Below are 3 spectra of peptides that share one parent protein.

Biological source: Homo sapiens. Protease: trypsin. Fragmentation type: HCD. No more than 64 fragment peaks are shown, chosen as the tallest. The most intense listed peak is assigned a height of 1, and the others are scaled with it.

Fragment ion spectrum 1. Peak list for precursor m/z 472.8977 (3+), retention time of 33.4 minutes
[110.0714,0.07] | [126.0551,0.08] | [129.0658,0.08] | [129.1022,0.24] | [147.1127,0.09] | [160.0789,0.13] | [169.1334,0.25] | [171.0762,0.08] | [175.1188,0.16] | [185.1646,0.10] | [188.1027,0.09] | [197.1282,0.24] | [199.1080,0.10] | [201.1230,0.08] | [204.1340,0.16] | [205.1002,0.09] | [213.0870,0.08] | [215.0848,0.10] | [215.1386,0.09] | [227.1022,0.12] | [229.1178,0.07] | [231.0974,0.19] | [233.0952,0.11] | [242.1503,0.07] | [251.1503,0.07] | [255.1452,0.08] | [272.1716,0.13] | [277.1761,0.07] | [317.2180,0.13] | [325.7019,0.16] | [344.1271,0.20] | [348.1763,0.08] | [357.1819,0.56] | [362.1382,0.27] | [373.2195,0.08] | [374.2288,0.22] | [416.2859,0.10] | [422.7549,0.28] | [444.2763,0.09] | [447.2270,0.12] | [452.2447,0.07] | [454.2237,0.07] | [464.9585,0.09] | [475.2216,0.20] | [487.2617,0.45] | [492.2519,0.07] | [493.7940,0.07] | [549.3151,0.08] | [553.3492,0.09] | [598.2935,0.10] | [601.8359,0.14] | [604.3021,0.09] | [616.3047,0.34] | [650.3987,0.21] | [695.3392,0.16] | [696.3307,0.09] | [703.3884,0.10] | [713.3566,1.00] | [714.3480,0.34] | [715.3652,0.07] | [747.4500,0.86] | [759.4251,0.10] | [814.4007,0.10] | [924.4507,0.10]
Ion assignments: y6 713.36 | y6^2 357.18 | y4 487.26 | y5 616.30 | b3 362.14 | b3-18 344.13 | b4 475.22 | internal TE 231.10 | y1 175.12 | y2 272.17 | internal PE 227.10 | a4 447.23 | b2 233.10 | b2-18 215.08 | y5-18 598.29 | internal TP 199.11 | y7 814.40 | y8-18 924.45 | a2 205.10 | y6-17 696.33 | y6-18^2 348.18 | y2-17 255.15 | y3 373.22 | internal TE-18 213.09 | internal IQ 242.15
Top candidate: MTEIQTPENTPR
Confidence: 99%

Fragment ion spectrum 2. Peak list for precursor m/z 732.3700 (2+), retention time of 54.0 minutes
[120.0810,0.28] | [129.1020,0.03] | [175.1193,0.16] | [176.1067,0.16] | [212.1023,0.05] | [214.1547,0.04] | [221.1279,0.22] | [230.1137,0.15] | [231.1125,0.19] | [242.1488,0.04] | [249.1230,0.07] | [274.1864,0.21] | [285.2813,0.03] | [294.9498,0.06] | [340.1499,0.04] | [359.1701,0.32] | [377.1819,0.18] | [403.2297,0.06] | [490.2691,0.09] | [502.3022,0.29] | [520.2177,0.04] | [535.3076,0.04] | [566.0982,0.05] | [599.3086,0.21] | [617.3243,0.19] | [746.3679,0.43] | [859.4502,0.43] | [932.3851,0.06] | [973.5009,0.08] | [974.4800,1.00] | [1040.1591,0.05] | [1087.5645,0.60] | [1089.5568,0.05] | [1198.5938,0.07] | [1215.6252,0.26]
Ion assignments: y8 974.48 | y9 1087.56 | y6 746.37 | y7 859.45 | b3-18 359.17 | y4 502.30 | F immonium 120.08 | y10 1215.63 | a2 221.13 | y5-18 599.31 | y2 274.19 | y5 617.32 | b2-18 231.11 | b3 377.18 | y1 175.12 | internal TQ 230.11 | b4 490.27 | y10-17 1198.59 | b2 249.12 | y3 403.23 | internal TQ-18 212.10 | internal QL-28 214.15 | internal QL 242.15
Top candidate: FTQLDLEDVQ(deam)VR
Confidence: 99%

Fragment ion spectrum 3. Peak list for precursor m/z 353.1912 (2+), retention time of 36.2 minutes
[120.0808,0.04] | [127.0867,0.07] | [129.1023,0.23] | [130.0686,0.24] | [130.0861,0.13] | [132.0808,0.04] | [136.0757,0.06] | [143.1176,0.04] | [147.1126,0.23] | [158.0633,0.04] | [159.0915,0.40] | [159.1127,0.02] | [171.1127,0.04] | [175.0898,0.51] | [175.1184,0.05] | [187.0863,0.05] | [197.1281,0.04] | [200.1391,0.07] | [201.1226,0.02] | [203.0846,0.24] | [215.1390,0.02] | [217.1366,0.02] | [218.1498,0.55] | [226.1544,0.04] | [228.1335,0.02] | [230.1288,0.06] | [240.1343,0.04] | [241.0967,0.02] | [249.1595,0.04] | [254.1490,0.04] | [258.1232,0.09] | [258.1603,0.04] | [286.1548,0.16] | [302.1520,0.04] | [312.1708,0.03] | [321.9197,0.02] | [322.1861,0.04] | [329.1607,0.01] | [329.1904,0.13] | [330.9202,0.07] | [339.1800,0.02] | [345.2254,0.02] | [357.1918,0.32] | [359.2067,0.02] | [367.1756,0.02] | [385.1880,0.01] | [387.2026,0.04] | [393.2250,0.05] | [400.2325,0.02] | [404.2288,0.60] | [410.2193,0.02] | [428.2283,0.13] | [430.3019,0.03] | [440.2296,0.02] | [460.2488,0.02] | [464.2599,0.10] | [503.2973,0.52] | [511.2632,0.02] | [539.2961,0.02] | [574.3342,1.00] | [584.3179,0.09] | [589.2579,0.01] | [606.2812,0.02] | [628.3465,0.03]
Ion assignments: y5 574.33 | y3 404.23 | y2 218.15 | y4 503.30 | a2 175.09 | W immonium 159.09 | internal AVW 357.19 | b2 203.08 | y1 147.11 | y1-18 129.10 | internal VW 286.15 | internal AVWA 428.23 | y1-17 130.09 | internal WA 258.12 | y2-18 200.14 | internal WA-28 230.13 | internal VW-28 258.16 | y3-17 387.20 | b3 302.15 | internal AV 171.11 | internal AV-28 143.12 | y2-17 201.12
Top candidate: MAVWAK
Confidence: 98%

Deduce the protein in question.
Structural maintenance of chromosomes protein 4 (SMC4, Q9NTJ3).

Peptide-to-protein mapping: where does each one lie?
FTQLDLEDVQVR (390-401), MAVWAK (674-679), MTEIQTPENTPR (681-692).

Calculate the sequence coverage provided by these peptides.
30 of 1288 residues; coverage 2%.